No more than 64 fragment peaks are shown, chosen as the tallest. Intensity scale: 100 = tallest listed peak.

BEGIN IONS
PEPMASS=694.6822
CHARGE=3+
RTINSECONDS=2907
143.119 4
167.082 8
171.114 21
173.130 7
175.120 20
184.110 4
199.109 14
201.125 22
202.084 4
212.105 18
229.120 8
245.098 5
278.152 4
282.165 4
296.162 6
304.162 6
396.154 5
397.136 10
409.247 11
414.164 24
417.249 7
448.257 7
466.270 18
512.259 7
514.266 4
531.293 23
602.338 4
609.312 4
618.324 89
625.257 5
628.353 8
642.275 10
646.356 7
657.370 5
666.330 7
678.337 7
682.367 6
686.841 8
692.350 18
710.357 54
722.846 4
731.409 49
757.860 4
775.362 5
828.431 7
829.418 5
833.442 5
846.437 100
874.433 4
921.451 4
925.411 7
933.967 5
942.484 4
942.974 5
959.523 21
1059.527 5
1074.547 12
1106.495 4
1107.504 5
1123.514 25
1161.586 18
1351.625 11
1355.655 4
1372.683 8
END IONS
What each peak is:
y(1): 175.12
y(2): 304.16
y(3): 417.25
y(4): 531.29
y(5): 618.32
y(6): 731.41
y(7): 846.44
y(8): 959.52
y(9): 1074.55
y(10): 1161.59
y(12): 1372.68
y(12)^2+: 686.84
b(2): 199.11
b(3): 296.16
b(4): 409.25
b(5): 466.27
b(7): 710.36
b(9): 921.45
b(11): 1123.51
b(13): 1351.63
y(4)-17: 514.27
y(7)-18: 828.43
y(7)-17: 829.42
y(8)-17: 942.48
y(12)-17: 1355.66
y(12)-17^2+: 678.34
b(3)-18: 278.15
b(5)-18: 448.26
b(7)-64: 646.36
b(7)-18: 692.35
b(11)-17: 1106.50
a(2): 171.11
a(7): 682.37
int LS-28: 173.13
int PN-28: 184.11
int LS: 201.13
int NS: 202.08
int PN: 212.11
int DI: 229.12
int PM(ox): 245.10
int PNSD: 414.16
int PLGPM(ox): 512.26
int PPLGPM(ox): 609.31
int PNSDID: 642.28
b(11)-17 isotope: 1107.50
Sequence: TPPLGPM(ox)PNSDIDLSNLER
Confidence: 99%
Calculated monoisotopic mass: 2081.0099 Da | Backbone bonds with an ion: 15 of 18 | Taxon: Homo sapiens | Observed mass: 2081.025 Da | Order not shown by the fragments: T1-P2, P6-M7, P8-N9

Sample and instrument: Source species: Homo sapiens. Proteins were cut into peptides with trypsin. Tandem mass spectra were obtained by HCD.